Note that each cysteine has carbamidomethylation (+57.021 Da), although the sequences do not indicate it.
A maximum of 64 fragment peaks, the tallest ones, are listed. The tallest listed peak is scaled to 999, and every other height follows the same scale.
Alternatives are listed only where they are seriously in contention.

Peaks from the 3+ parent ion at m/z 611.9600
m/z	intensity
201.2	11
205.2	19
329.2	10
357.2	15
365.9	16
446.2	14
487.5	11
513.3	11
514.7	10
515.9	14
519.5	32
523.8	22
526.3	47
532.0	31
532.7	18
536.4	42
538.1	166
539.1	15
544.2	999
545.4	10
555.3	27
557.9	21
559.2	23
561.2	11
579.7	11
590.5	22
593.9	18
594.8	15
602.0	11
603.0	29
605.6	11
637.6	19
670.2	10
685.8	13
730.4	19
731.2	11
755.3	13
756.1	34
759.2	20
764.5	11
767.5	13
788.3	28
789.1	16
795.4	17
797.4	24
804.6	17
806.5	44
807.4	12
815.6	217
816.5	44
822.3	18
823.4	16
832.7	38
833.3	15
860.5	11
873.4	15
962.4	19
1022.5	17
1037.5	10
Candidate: NFILDQCNVYNSGQR[Label:13C(6)]
Certainty: doubtful, 30%
Neutral mass: 1832.858 Da
Fragment annotation: none

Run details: The sample analysed here came from Mus musculus. Male mice were fed a heavy-lysine SILAC diet for 3-week pulses at different ages (weaning to 7 weeks, with or without a 3-week light chase; 12–15 weeks; 42–45 weeks). The study measured new protein incorporation into cartilage, bone, skin and plasma to follow proteome turnover during skeletal growth and ageing. Sample conditions: treatment: pulsed SILAC heavy lysine diet. The protease here was trypsin. Dissociation method: CID. Fragment m/z values are accurate only to about 0.5.